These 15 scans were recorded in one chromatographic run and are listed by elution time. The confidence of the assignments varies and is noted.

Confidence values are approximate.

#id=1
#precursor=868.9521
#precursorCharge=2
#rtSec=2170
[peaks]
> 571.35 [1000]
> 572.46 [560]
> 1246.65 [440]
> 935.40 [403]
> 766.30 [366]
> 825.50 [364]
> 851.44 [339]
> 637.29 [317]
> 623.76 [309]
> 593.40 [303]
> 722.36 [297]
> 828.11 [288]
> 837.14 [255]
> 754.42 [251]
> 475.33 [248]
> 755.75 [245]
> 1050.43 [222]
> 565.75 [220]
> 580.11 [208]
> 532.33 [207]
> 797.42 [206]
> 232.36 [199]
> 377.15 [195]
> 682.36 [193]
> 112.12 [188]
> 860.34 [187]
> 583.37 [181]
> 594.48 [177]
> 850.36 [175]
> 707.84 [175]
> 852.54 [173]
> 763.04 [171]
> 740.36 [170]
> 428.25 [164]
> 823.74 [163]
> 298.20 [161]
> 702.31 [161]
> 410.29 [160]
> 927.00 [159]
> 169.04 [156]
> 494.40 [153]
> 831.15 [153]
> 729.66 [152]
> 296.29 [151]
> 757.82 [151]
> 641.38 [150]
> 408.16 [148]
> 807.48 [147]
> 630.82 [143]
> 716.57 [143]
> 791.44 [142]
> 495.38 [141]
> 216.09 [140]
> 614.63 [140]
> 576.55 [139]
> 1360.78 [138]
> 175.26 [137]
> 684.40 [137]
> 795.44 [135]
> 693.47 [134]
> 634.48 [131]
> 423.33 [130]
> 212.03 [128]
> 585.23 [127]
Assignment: unknown

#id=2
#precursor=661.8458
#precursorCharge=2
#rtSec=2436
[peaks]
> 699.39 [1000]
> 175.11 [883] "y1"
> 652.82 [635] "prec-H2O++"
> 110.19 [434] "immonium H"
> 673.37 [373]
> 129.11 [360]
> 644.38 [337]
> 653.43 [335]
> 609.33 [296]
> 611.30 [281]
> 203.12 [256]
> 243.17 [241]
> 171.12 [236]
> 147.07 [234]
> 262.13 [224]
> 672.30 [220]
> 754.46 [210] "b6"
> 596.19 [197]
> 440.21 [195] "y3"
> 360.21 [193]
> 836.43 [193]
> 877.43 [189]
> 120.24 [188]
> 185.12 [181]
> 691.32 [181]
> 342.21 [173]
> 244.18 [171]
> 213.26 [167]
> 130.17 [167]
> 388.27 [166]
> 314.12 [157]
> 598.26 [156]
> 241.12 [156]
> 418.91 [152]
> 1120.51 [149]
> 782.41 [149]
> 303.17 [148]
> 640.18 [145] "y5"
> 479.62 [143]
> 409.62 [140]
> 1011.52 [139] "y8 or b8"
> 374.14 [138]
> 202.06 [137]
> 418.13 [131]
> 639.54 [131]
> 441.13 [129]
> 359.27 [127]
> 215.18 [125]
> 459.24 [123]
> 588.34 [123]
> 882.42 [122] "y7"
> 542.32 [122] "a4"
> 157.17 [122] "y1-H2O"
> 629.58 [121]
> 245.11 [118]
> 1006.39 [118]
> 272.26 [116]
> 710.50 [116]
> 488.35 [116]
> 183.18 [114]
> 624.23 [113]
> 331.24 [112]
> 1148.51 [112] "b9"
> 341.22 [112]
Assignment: [Acetyl]-LREEIAEQHR - very weak

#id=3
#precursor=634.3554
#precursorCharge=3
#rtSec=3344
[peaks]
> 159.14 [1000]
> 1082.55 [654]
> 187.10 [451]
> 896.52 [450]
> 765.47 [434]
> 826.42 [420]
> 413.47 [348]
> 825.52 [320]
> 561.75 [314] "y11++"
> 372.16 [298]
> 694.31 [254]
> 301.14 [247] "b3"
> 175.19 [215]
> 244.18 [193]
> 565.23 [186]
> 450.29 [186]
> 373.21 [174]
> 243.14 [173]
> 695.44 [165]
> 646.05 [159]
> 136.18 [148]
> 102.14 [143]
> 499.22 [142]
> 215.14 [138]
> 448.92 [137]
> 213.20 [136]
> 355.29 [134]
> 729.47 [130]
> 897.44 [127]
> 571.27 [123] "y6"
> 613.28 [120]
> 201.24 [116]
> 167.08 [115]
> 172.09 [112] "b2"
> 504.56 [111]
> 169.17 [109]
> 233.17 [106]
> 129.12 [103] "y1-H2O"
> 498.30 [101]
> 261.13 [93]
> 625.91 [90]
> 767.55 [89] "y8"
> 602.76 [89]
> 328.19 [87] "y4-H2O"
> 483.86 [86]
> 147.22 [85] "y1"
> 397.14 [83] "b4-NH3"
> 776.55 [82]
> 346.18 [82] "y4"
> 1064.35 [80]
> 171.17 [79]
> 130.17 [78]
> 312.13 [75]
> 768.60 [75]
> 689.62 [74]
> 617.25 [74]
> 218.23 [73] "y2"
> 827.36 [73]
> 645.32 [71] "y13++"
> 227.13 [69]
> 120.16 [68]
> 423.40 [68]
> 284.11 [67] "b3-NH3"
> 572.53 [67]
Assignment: NGELVVPAPEKPVPQGAAK - moderate

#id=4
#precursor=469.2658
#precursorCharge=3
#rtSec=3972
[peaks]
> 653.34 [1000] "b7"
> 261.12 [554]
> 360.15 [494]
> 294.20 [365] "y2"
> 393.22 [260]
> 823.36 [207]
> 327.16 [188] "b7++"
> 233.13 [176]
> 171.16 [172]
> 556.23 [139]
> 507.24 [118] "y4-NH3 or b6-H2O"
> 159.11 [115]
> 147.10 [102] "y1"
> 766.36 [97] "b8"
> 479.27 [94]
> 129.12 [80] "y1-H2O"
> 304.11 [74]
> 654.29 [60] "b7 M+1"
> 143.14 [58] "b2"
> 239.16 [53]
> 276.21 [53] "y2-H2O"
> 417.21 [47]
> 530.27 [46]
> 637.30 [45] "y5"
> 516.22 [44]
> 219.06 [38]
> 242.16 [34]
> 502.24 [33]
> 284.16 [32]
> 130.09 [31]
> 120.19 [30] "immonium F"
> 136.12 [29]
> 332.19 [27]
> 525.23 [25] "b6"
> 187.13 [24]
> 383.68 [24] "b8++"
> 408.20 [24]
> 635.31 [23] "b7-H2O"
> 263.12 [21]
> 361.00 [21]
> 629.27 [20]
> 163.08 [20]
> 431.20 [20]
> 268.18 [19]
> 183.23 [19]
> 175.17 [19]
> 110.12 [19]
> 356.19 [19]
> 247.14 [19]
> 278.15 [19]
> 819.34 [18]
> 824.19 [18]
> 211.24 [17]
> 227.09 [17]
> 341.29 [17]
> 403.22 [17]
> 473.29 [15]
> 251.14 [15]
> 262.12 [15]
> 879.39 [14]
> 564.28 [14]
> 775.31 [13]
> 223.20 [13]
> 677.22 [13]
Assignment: AAPLTAQIIDDFK isolated at M+3 - strong

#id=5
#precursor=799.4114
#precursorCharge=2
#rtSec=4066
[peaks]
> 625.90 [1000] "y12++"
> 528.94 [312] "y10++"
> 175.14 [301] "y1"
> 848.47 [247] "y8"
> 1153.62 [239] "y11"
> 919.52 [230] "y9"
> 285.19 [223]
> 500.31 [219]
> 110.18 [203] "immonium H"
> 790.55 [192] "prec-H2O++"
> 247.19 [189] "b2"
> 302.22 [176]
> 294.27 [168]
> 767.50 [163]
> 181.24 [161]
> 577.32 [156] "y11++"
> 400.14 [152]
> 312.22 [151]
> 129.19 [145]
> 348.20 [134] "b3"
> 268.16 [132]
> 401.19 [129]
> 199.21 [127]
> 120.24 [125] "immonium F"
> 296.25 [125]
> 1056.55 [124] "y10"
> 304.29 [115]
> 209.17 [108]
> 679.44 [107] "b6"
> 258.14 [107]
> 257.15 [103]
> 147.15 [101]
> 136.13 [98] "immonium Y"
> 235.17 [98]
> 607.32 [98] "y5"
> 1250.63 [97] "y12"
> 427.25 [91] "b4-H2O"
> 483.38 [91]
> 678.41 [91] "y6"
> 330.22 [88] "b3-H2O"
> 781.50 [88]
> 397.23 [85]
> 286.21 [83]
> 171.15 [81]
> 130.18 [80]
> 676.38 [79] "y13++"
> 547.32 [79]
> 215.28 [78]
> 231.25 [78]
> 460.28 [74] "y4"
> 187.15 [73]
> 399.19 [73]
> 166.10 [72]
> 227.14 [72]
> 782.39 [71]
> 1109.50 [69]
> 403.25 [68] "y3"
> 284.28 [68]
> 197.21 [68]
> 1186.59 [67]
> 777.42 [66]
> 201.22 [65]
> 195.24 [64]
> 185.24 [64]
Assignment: [Delta:H(2)C(2)]-YGTPPHAGLAFGLDR - strong

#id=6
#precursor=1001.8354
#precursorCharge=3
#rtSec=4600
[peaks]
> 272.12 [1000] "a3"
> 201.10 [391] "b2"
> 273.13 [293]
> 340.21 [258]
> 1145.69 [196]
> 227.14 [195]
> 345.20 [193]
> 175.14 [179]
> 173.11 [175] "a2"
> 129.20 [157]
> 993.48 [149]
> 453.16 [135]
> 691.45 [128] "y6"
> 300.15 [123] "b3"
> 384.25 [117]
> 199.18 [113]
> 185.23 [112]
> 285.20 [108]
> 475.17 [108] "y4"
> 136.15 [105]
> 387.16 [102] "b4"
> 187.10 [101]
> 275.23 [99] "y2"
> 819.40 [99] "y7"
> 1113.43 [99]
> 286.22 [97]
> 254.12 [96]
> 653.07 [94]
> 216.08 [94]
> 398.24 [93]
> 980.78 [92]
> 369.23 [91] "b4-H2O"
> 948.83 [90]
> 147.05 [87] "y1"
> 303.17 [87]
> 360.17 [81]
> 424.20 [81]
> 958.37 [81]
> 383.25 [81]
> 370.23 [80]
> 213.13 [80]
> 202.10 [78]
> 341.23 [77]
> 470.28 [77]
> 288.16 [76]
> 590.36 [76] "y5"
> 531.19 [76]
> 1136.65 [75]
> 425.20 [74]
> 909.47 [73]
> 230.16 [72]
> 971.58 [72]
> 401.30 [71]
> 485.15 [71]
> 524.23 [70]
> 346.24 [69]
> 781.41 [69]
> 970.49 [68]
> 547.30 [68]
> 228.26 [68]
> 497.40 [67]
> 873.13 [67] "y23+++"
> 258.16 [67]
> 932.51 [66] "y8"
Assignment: AEVSQSIPEILAEQQETM[Oxidation]ALQTDAEKK - strong

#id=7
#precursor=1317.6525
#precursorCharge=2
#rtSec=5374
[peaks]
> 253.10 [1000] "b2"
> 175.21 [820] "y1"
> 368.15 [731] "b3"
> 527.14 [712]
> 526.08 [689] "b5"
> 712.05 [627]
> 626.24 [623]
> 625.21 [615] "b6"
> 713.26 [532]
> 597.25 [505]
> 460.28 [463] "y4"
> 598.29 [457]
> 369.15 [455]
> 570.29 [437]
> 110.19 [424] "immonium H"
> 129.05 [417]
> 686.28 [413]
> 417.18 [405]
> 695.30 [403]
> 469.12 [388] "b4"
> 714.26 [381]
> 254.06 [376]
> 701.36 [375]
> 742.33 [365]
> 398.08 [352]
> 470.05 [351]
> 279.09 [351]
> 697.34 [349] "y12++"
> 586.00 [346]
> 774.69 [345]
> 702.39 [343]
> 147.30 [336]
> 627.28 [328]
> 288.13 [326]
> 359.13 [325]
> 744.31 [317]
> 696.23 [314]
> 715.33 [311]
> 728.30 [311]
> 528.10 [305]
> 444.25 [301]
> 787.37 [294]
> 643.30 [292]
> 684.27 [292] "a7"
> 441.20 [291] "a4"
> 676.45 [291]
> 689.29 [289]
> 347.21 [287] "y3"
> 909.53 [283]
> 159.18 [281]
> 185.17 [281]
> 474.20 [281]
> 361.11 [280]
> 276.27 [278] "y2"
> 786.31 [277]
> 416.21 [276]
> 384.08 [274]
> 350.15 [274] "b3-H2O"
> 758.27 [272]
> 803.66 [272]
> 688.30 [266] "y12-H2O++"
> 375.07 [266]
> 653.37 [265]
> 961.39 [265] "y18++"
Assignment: DHDTGVSPVFAGGVEYAVTRDIATR isolated at M+1 - strong

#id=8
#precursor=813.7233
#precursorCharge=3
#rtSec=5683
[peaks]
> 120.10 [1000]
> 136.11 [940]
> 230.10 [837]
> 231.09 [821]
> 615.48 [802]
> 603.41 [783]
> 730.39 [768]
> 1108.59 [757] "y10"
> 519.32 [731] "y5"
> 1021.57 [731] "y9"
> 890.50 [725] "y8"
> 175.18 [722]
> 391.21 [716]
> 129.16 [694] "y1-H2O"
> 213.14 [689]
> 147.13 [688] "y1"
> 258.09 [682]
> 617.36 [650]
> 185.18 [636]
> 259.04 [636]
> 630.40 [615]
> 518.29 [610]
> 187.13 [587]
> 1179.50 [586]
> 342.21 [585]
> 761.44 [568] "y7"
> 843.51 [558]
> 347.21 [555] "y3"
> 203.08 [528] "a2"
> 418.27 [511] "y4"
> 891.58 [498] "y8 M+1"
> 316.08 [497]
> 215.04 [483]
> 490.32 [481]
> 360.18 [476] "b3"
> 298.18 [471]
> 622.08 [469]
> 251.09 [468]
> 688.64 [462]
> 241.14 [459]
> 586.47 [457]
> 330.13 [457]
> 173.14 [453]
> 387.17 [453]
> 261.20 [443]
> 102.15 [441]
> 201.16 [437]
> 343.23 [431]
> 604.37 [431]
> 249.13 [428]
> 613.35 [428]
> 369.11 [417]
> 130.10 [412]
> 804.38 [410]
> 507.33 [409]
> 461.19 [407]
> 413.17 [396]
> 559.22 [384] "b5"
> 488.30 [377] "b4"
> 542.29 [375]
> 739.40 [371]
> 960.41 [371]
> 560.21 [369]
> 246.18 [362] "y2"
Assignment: TEQ[Deamidated]QAASLEETAASMEELTATVK - strong

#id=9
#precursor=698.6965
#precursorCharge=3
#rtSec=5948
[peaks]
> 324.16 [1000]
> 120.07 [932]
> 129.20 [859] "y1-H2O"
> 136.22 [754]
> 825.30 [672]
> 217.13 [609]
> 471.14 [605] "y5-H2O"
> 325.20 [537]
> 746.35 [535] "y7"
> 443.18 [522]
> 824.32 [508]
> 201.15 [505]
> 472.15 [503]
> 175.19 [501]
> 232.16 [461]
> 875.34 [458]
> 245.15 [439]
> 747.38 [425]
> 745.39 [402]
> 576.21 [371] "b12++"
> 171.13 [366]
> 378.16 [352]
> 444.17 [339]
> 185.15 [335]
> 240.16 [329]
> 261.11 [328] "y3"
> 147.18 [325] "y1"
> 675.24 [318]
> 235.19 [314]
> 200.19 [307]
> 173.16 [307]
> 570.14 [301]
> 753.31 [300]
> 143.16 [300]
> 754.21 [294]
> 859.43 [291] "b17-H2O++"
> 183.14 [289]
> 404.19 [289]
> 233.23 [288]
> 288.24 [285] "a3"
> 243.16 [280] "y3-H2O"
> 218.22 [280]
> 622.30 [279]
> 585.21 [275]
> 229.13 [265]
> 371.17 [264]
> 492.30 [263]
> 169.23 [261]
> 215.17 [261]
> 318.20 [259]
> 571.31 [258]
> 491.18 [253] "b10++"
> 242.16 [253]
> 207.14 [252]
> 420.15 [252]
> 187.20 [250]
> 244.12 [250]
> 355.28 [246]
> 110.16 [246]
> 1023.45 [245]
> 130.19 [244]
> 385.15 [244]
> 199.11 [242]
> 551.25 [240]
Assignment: EGEGVVALEPGLPVEQMPGGK isolated at M+1 - weak

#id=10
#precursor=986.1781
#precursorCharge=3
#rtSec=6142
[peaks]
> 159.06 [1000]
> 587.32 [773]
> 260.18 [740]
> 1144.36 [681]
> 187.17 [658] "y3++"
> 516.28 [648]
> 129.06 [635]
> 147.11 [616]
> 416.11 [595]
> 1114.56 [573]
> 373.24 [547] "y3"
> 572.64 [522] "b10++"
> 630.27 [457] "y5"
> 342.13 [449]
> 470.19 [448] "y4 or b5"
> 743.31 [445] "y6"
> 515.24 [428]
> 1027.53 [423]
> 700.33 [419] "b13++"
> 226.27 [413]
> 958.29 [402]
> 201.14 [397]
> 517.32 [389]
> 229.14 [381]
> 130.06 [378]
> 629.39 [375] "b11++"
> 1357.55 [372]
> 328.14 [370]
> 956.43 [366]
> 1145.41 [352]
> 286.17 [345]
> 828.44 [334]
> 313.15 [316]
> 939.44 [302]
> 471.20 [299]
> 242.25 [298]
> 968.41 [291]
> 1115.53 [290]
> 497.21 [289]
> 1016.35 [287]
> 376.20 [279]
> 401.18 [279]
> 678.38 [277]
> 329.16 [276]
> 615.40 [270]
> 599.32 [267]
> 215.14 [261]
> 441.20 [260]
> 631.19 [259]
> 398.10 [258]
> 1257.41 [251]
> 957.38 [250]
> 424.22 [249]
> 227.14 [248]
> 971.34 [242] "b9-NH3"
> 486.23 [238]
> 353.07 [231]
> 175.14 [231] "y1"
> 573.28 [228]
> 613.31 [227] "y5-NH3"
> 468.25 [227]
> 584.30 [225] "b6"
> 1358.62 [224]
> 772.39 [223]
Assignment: VPSADNYQLRLAAEGEGAGKLALC[Carbamidomethyl]PTPR isolated at M+2 - moderate; NITSPANPRETQPHFFESRFPELLK isolated at M+1 - very weak
More than one sequence is compatible with the scan.

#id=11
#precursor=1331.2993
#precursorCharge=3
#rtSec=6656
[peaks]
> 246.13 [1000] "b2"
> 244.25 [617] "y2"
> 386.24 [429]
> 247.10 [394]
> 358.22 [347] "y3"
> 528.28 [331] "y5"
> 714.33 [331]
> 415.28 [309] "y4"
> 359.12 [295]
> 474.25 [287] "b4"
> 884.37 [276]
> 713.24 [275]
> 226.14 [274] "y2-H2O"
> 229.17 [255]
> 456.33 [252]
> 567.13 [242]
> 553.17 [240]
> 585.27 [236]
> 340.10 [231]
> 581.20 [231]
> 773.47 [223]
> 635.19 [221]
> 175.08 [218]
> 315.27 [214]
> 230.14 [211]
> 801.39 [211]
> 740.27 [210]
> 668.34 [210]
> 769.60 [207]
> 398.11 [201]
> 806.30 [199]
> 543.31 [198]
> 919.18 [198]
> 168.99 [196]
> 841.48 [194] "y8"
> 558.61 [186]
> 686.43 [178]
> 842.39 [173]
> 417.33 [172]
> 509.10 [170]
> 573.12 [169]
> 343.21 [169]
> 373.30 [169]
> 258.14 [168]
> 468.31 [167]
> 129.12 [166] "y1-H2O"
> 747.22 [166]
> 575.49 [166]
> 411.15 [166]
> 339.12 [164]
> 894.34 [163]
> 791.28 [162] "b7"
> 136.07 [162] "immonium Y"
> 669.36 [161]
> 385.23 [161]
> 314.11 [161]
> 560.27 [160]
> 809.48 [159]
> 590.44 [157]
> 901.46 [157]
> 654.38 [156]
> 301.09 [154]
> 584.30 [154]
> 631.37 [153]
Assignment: MNIDTDTQWATWEGVLNYYKENEAYLQGQLGNPK isolated at M+2 - moderate; MNIDTDTQWATWEGVLKYYKDN[Deamidated]EAYLQGQLGNPK isolated at M+1 - very weak

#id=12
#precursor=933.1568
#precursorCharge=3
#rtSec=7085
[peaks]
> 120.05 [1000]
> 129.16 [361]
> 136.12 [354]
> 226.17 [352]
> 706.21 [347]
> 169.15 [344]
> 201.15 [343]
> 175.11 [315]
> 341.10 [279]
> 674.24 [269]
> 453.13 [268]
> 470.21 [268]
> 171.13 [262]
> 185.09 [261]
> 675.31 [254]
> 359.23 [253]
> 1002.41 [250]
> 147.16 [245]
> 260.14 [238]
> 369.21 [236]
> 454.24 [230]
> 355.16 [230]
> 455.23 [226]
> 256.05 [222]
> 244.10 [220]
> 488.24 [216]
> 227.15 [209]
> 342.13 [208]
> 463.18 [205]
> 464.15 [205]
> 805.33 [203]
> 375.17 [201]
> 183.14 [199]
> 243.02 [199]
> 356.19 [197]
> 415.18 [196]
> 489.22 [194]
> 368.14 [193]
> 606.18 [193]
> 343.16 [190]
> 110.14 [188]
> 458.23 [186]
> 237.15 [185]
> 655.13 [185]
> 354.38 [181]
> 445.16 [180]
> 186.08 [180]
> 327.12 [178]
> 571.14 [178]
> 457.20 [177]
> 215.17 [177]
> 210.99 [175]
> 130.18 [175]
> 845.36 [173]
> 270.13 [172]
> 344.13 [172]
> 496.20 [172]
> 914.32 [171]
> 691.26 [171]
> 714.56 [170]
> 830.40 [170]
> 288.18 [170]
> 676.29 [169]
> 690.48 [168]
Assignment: no confident match

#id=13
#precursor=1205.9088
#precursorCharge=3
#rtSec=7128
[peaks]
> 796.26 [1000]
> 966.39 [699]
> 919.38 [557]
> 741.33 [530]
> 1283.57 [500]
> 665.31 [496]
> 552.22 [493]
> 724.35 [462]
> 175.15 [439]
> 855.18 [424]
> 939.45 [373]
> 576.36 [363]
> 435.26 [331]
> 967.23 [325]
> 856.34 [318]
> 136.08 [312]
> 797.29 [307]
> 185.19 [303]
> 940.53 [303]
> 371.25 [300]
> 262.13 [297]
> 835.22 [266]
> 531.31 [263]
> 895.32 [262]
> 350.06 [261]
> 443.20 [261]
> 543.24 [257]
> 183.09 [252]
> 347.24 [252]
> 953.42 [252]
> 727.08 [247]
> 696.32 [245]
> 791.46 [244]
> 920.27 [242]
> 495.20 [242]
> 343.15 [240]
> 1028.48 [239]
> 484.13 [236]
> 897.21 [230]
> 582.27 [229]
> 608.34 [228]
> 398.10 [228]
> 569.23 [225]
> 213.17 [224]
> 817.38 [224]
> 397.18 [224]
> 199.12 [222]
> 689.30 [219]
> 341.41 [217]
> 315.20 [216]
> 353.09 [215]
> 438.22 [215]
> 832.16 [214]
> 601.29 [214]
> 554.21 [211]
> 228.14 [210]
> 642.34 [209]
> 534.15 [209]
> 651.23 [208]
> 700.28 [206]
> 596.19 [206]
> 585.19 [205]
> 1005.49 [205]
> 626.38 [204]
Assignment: unassigned

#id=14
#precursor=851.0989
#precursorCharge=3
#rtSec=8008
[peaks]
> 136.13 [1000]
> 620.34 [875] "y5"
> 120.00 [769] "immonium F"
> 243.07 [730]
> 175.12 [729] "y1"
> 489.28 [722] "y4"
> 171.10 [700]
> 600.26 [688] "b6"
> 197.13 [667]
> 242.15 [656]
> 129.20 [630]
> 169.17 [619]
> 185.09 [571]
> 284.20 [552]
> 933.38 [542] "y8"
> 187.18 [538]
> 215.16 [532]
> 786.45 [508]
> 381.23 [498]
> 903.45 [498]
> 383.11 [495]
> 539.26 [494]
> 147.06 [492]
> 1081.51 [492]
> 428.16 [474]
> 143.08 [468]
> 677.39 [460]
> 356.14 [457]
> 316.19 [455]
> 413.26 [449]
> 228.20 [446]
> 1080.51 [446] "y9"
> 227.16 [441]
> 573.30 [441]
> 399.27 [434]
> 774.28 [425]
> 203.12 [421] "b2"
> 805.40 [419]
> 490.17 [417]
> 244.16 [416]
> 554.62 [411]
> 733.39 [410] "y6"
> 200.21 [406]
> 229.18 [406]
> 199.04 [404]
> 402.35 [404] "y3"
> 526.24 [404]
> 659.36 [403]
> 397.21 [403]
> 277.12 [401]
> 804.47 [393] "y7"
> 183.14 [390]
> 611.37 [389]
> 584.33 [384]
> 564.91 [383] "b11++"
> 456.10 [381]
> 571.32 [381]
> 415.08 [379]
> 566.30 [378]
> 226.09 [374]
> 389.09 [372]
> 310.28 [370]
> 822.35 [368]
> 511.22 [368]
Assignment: AMVQGITQNNAQITFEALMSNLR isolated at M+1 - moderate

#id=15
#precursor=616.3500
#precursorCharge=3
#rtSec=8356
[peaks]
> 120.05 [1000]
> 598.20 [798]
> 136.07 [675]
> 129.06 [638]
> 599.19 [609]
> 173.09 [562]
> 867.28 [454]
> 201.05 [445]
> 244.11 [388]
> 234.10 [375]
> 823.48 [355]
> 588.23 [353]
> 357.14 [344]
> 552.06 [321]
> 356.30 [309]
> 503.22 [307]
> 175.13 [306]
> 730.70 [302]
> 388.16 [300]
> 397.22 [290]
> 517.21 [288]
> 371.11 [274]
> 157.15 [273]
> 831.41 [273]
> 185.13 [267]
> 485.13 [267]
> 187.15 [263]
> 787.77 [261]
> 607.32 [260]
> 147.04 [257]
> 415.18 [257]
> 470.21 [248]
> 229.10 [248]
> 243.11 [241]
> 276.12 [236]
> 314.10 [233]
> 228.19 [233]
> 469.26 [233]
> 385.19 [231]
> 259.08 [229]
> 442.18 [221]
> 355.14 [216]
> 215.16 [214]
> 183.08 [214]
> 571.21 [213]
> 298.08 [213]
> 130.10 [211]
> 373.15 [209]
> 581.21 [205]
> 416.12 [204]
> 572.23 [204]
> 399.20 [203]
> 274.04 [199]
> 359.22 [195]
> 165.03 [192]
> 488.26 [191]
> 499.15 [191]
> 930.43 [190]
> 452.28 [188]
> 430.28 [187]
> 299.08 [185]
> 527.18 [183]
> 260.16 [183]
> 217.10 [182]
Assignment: not identified

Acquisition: Cleaved with trypsin. The instrument used was Orbitrap Fusion Lumos. Fragment tolerance: 0.5 m/z.